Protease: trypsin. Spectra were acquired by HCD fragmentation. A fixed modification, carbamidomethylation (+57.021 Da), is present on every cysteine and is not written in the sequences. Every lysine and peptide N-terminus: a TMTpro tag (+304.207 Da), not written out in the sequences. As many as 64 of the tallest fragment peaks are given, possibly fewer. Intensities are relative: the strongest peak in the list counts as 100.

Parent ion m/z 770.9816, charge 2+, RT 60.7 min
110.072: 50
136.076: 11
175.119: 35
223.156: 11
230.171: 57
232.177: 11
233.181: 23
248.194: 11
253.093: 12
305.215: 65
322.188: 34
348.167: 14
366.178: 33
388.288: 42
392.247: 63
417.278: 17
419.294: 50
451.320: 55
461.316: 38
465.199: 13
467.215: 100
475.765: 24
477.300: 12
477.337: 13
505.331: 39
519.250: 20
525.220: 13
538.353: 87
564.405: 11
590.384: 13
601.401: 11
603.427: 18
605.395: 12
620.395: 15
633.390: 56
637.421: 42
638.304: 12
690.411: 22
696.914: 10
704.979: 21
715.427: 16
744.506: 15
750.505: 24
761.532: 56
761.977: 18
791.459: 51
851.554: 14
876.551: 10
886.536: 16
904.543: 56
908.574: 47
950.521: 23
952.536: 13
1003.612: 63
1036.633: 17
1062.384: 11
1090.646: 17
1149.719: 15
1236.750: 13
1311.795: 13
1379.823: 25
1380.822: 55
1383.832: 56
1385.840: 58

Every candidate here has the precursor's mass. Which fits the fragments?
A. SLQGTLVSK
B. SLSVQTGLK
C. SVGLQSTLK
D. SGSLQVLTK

A. b and y ions with a match: 16 for A, 7 for B, 5 for C and 4 for D.

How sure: 99%
Interpreted peaks: 305.215 is tag ion; 392.247 is b1; 417.278 is y5-H2O 2+; 451.320 is y1; 477.337 is a2; 505.331 is b2; 538.353 is y2; 605.395 is a3; 620.395 is y3-NH3; 633.390 is b3; 637.421 is y3; 690.411 is b4; 750.505 is y4; 761.977 is prec-H2O 2+; 791.459 is b5; 851.554 is y5; 876.551 is a6; 886.536 is b6-H2O; 904.543 is b6; 908.574 is y6; 1003.612 is b7; 1036.633 is y7; 1090.646 is b8; 1149.719 is y8